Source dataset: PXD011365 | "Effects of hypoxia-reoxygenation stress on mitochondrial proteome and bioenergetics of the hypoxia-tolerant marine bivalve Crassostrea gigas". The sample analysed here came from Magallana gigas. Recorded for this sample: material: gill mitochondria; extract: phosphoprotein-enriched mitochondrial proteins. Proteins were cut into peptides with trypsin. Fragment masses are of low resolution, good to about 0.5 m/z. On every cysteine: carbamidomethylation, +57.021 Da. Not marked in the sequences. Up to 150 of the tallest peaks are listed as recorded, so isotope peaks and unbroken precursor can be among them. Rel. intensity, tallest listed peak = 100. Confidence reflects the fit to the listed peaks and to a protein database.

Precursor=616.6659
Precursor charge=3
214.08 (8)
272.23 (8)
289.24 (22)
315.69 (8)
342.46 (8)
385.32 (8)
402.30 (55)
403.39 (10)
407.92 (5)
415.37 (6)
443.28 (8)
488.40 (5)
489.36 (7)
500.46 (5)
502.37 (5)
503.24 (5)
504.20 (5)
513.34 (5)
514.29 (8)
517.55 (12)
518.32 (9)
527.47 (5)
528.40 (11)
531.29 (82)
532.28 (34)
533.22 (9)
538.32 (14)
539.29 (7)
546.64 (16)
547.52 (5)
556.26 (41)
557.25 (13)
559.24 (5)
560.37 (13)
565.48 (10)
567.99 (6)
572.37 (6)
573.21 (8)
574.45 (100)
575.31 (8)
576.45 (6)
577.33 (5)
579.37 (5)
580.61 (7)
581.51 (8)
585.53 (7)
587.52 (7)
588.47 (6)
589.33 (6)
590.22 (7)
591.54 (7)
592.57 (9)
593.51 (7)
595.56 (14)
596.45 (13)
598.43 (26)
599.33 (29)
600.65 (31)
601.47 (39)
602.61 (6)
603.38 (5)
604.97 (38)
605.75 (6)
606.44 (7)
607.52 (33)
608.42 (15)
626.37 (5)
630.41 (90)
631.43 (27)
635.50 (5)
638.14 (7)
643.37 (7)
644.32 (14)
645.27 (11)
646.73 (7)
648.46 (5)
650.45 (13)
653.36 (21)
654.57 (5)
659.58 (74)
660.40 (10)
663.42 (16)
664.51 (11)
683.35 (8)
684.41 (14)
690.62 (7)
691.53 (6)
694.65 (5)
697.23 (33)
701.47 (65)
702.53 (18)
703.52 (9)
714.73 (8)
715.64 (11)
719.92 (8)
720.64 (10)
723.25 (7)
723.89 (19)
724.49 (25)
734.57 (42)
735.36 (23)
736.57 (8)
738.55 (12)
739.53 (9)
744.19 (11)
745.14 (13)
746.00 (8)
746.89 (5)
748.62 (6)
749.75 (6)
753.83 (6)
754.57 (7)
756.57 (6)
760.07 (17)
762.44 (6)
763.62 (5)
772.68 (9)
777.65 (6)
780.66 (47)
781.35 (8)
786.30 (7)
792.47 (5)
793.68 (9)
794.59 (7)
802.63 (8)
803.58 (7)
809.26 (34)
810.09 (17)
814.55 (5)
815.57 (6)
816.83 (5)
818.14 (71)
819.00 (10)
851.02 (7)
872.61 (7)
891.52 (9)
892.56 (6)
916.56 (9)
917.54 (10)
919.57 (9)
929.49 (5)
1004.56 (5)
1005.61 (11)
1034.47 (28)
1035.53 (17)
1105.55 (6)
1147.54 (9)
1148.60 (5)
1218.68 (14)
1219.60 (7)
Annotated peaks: 289.24 y2, 402.30 y3, 531.29 y4, 630.41 y5, 701.47 y6, 814.55 y7, 929.49 y8, 818.14 y14++, 214.08 b2, 443.28 b4, 556.26 b5, 643.37 b6, 756.57 b7, 919.57 b8, 1034.47 b9, 574.45 b10++, 1218.68 b11, 659.58 b12++, 723.89 b13++, 780.66 b14++, 513.34 y4-H2O, 514.29 y4-NH3, 684.41 y6-NH3, 626.37 b6-NH3, 565.48 b10-H2O++, 650.45 b12-H2O++, 528.40 a5, 403.39 y3 isotope, 532.28 y4 isotope, 557.25 b5 isotope, 631.43 y5 isotope, 702.53 y6 isotope, 1035.53 b9 isotope, 1219.60 b11 isotope
Best hit: NVQTLSIYDIAVELNR, probability 99%
Modifications: none; Calculated monoisotopic mass: 1846.9789 Da; Bonds covered: 12 of 15; Precursor neutral mass: 1846.976 Da; Residues whose order the peaks leave open: N1-V2, Q3-T4, N15-R16